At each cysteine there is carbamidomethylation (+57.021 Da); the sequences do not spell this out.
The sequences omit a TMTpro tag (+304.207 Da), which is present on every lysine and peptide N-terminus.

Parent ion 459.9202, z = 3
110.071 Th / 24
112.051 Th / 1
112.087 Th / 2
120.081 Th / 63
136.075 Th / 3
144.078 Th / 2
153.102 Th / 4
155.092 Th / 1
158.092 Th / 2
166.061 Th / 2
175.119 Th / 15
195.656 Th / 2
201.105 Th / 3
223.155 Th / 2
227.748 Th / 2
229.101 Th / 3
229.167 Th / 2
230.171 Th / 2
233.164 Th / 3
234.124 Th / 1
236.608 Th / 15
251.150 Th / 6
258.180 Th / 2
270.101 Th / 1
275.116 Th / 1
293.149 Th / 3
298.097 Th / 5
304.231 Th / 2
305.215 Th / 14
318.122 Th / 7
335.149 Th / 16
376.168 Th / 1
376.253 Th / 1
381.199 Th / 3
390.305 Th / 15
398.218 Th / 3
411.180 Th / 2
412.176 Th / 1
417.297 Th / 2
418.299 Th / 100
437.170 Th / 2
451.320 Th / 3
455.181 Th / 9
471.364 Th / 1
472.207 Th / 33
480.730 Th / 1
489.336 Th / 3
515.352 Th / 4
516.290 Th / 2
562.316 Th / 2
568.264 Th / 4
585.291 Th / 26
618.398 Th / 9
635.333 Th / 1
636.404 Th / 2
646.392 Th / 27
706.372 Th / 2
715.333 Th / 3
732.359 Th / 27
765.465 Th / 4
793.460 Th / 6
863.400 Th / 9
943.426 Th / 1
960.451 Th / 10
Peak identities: 175.119 y1 | 335.149 y2 | 472.207 y3 | 236.608 y3++ | 585.291 y4 | 293.149 y4++ | 732.359 y5 | 863.400 y6 | 960.451 y7 | 480.730 y7++ | 418.299 b1 | 515.352 b2 | 646.392 b3 | 793.460 b4 | 158.092 y1-NH3 | 318.122 y2-NH3 | 455.181 y3-NH3 | 568.264 y4-NH3 | 715.333 y5-NH3 | 943.426 y7-NH3 | 390.305 a1 | 618.398 a3 | 765.465 a4 | 201.105 internal PM-CO | 223.155 internal LH-CO | 229.101 internal PM | 251.150 internal LH | 270.101 internal HC-CO | 298.097 internal HC | 376.168 internal PMF | 398.218 internal FLH | 411.180 internal LHC | 110.071 Imm-H | 112.087 Imm-R-NH3 | 120.081 Imm-F | 305.215 tag ion
First choice: LPMFLHCR
Assignment confidence: 0.99
Formula: C56[13C]7H101N15[15N]2O13S2; Bonds covered: 7 of 7; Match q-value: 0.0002; Neutral mass: 1376.739 Da

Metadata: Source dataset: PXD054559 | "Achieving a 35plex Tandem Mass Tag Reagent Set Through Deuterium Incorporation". Source organism: Homo sapiens. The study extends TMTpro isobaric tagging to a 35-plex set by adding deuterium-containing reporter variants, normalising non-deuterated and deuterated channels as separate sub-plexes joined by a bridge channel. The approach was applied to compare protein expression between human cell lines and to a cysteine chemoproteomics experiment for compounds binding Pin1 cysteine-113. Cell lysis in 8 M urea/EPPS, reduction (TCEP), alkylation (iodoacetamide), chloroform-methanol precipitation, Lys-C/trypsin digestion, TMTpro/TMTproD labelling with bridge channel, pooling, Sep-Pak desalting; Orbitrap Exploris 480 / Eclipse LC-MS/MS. Sample details: material: cells. Digestion of the proteins employed trypsin. Fragmentation was carried out by HCD.